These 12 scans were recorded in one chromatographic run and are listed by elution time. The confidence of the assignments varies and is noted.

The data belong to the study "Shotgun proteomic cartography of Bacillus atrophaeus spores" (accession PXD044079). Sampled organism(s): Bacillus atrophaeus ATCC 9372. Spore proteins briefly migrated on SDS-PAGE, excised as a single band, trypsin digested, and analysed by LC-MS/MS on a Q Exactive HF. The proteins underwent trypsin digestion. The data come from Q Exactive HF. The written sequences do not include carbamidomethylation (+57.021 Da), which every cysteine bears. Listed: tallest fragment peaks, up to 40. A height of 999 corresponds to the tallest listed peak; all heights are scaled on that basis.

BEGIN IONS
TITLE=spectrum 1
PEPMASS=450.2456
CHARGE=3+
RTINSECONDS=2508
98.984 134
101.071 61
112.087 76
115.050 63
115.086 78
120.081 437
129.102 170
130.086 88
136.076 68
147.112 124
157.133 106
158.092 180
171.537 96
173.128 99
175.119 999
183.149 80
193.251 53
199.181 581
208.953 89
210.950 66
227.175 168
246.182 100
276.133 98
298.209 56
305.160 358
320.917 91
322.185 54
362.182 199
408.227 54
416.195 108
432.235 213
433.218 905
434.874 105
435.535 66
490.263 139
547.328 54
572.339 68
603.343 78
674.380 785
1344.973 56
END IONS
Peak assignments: -
Interpretation: none found

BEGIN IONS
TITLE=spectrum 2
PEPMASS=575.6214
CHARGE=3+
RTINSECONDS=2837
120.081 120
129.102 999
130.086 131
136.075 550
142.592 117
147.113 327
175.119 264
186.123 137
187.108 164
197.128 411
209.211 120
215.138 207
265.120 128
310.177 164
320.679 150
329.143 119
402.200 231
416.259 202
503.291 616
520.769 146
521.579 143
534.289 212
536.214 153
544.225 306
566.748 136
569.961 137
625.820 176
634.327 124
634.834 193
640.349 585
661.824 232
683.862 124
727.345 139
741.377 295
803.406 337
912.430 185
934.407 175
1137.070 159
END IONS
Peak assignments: -
Interpretation: no reliable match

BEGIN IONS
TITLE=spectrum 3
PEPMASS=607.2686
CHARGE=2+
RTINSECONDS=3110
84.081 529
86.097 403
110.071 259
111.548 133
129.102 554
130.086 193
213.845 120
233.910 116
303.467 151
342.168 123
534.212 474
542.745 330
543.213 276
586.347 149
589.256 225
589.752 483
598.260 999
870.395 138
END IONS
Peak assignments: -
Interpretation: unassigned

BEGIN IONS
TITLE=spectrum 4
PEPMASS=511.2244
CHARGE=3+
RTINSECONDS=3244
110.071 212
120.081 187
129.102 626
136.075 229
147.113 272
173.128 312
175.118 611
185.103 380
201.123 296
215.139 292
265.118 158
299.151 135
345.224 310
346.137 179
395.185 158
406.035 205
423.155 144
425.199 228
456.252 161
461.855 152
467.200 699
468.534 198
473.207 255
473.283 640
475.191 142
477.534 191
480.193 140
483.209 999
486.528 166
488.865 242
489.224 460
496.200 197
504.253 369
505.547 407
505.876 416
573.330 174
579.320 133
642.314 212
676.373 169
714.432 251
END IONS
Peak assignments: -
Interpretation: unassigned

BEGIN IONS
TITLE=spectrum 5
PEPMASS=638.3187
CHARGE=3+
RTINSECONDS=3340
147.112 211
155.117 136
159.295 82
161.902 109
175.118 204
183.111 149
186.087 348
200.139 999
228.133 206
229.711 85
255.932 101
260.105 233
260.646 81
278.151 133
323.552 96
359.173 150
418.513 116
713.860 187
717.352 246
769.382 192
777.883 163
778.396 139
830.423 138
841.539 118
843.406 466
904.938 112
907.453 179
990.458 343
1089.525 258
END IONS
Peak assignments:
m/z 200.139: a2
m/z 843.406: y14++
m/z 260.105: int(MQ)
m/z 147.112: y1
m/z 228.133: b2
m/z 769.382: y13-NH3++
m/z 713.860: y12++
m/z 907.453: y8
m/z 777.883: y13++
m/z 359.173: b3
m/z 278.151: y2
Interpretation: NIMQVEYKDGTKEVMK (good)
Elemental formula: C82H137N21O27S2
Precursor error: -4.8 ppm
Backbone bonds with an ion: 6 of 15
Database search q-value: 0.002
Order not shown by the fragments: N1-I2, V5-K8, D9-V14

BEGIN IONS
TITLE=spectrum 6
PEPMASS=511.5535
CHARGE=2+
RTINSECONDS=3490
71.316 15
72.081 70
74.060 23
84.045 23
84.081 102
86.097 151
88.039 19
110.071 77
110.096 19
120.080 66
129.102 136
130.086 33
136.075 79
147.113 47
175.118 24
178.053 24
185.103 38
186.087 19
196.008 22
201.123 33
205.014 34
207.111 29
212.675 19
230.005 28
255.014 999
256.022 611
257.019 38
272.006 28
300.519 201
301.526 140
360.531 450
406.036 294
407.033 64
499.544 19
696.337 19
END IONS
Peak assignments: -
Interpretation: unknown

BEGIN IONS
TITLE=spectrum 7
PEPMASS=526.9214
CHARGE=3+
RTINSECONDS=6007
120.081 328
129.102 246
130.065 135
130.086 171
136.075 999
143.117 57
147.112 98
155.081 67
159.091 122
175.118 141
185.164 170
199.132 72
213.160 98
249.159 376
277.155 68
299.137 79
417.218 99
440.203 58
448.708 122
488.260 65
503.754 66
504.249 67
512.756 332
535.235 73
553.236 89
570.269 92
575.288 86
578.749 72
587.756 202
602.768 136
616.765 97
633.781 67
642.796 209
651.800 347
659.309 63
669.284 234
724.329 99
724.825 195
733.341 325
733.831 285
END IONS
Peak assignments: -
Interpretation: no confident match

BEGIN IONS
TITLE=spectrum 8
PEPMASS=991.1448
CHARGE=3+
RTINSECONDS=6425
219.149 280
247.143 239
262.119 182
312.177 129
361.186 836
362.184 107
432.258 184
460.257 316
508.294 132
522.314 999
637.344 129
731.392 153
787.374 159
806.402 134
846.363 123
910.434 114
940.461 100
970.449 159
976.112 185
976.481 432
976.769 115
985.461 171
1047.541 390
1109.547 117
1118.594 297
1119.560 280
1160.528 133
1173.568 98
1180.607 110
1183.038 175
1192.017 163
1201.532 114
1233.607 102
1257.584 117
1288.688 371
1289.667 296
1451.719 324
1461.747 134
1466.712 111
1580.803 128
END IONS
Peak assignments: -
Interpretation: no peptide assigned

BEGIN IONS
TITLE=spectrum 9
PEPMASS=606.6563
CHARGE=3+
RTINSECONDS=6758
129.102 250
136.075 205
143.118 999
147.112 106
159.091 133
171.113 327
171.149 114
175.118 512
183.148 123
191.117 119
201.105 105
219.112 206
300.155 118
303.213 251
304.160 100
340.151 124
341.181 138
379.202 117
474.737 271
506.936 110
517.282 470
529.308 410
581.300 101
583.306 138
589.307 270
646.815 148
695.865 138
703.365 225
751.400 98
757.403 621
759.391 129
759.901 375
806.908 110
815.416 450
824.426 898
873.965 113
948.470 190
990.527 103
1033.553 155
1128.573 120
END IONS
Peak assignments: -
Interpretation: not identified

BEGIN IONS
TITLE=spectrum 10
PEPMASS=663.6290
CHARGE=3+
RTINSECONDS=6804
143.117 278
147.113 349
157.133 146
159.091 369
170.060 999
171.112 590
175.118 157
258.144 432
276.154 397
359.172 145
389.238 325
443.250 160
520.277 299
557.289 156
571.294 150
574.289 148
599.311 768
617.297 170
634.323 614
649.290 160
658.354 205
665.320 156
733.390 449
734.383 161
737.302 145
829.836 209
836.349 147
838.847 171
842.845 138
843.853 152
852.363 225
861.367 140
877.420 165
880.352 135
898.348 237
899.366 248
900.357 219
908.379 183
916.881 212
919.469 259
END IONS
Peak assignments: -
Interpretation: no confident match

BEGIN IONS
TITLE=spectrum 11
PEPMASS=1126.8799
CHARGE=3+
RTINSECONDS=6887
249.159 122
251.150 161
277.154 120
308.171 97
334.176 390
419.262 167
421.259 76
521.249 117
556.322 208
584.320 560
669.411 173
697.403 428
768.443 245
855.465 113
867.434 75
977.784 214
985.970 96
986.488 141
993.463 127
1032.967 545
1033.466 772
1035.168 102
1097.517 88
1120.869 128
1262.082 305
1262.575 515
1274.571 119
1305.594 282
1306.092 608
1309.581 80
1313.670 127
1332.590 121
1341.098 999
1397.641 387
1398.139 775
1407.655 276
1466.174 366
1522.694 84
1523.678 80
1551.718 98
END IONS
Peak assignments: -
Interpretation: no reliable match

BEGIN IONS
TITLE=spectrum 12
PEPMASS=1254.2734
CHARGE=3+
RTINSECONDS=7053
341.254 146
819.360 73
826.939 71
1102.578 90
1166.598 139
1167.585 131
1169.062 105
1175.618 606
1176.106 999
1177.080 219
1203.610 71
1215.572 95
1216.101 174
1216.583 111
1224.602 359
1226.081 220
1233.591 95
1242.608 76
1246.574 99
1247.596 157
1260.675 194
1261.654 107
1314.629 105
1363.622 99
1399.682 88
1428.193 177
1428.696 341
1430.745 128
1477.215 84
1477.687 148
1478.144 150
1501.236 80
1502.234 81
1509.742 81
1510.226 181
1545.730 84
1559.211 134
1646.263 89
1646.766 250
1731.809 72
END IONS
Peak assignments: -
Interpretation: unassigned